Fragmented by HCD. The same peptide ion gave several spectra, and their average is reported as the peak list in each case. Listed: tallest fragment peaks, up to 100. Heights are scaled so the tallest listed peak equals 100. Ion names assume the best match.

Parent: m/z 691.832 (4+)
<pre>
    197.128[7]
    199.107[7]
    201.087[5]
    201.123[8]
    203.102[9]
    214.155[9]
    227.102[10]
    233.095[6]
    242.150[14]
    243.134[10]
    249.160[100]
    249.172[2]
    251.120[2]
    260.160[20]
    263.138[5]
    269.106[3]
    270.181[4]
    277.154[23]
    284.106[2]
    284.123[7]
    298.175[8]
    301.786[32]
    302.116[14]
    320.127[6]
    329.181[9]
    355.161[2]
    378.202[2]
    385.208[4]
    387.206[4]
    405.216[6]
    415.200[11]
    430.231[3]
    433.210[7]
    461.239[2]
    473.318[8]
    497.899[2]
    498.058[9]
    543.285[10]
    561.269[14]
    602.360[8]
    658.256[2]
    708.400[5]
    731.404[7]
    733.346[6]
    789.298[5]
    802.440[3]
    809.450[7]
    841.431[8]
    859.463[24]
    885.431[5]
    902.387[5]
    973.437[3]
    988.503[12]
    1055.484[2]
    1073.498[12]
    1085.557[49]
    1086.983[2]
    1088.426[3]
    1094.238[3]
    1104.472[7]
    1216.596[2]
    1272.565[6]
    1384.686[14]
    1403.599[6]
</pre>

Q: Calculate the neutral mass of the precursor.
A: The calculation (m/z − 1.00728) × 4 returns 2763.299 Da.

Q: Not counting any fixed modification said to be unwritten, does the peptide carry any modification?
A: No modification to report.

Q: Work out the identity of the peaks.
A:
199.11: internal PE-CO
201.09: internal AE
203.10: internal TT
227.10: internal PE
249.16: a2
269.11: internal HM
277.15: b2
284.12: internal PEG
329.18: internal TLN
355.16: internal PEGA
378.20: b3
430.23: y8^2
461.24: b4-H2O
473.32: y4
543.29: y10^2
602.36: y5
731.40: y6
802.44: y7
859.46: y8
988.50: y9
1085.56: y10
1086.98: y19^2
1216.60: y11
1384.69: y13

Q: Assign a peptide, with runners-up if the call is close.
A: YITTLNENYHMPAMPEGAEEGIRK
Estimated confidence: 0.99
Next best: -

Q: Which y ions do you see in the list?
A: y4, y5, y6, y7, y8, y9, y10, y11, y13 and y19.

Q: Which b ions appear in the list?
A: b2 and b3.

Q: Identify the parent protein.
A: Pyruvate dehydrogenase E1 component (aceE, P0AFG8), residues 689 to 712.

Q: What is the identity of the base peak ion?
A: The annotation at m/z 249.160 is a2, which stands for the first 2 residues (YI), charge 1+, minus CO.